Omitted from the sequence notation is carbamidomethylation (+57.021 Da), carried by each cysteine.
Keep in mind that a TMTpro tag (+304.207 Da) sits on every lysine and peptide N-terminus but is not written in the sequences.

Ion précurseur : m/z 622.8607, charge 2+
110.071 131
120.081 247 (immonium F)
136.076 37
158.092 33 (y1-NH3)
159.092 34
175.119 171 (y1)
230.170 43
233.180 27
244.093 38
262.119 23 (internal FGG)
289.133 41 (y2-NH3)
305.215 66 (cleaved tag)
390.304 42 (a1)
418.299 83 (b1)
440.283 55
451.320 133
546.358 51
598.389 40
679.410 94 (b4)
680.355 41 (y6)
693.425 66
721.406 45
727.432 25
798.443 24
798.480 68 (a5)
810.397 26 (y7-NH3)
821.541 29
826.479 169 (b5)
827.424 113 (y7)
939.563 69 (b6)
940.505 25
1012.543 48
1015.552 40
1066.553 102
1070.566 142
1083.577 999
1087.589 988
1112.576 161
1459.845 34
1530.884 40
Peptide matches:
  IFGGFLMR - confident
PTMs: only the fixed ones
Molecular formula: C53[13C]7H94N12[15N]2O12S
Theoretical neutral mass: 1243.7072 Da
Error: -0.3 ppm
Cleavages seen: 6 of 7
Neutral mass: 1243.707 Da
Stretches of unproven order: none

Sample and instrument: The sample comes from Rattus norvegicus. The proteins were cleaved with trypsin. The mass spectrometer used for acquisition was Q Exactive HF.